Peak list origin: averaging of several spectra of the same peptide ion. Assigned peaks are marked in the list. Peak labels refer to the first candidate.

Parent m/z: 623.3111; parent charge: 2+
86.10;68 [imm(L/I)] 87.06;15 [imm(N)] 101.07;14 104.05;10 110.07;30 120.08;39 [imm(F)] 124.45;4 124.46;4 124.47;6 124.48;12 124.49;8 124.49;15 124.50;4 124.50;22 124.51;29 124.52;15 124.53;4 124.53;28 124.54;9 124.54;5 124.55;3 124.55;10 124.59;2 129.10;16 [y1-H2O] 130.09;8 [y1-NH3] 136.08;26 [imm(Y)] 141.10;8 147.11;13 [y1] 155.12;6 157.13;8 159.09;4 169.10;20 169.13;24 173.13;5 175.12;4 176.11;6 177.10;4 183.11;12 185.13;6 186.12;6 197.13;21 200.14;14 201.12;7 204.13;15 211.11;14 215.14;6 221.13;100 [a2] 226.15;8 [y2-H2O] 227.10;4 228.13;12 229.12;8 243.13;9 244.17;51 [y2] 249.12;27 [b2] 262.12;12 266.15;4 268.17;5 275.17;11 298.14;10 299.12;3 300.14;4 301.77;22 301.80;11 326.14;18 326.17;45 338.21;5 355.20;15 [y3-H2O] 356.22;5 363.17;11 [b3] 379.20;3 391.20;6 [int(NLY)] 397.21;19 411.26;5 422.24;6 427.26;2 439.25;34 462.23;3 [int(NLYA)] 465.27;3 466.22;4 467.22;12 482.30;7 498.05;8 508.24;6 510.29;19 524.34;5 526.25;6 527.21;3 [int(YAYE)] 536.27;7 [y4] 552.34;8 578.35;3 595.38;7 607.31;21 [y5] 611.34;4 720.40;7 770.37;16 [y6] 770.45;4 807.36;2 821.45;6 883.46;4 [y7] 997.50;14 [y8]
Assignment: TFNLYAYEPK
Posterior probability: 99%
Could also be: none
PTMs: none | Elemental formula: C60H84N12O17 | Order not shown by the fragments: T1-F2, Y7-E8

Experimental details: Sample: Escherichia coli. Fragmentation by HCD.